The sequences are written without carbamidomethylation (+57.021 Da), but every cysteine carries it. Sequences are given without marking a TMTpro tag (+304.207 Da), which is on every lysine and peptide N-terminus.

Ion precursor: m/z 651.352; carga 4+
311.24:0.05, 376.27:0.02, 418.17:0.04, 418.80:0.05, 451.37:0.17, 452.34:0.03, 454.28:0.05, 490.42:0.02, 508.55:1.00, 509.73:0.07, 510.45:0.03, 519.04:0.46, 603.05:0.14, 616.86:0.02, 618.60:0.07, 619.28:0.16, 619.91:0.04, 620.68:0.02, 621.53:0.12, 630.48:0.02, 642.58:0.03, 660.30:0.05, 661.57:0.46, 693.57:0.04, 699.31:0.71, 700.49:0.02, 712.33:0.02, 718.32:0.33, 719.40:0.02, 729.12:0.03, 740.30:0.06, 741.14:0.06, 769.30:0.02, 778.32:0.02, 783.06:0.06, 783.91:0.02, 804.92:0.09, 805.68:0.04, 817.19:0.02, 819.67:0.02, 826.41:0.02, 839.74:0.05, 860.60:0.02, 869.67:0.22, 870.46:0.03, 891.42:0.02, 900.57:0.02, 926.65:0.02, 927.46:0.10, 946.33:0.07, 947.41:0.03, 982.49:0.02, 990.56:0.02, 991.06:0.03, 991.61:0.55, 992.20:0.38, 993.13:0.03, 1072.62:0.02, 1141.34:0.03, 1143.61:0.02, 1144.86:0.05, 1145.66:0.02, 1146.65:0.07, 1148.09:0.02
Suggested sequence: LGKEPADCEEDELGK
Posterior probability: 99%
Formula: C93[13C]21H187N21[15N]6O38S; Intensity explained: 45%; Bonds covered: 9 of 14; Source protein: Rod cGMP-specific 3',5'-cyclic phosphodiesterase subunit beta (Pde6b, P23440); Location: 473-487; Stretches of unproven order: L1-E4, P5-A6, C8-E9
Peaks accounted for:
451.37	y1
508.55	y2
621.53	y3
642.58	y8 2+
519.04	b4 2+
603.05	b6 2+
804.92	b9 2+
869.67	b10 2+
927.46	b11 2+
991.61	b12 2+
452.34	y1 isotope
509.73	y2 isotope

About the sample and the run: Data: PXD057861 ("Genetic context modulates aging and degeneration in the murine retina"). The sample under study is from Mus musculus. Experimental condition: material: retina; mixed conditions: nine mouse strains at 4, 12 and 18 months, both sexes, plus pooled carrier channel. Proteins were subjected to digestion with trypsin. Fragmentation was carried out by CID, with Orbitrap Eclipse as the instrument. The fragment scans are low resolution (about ±0.5 m/z).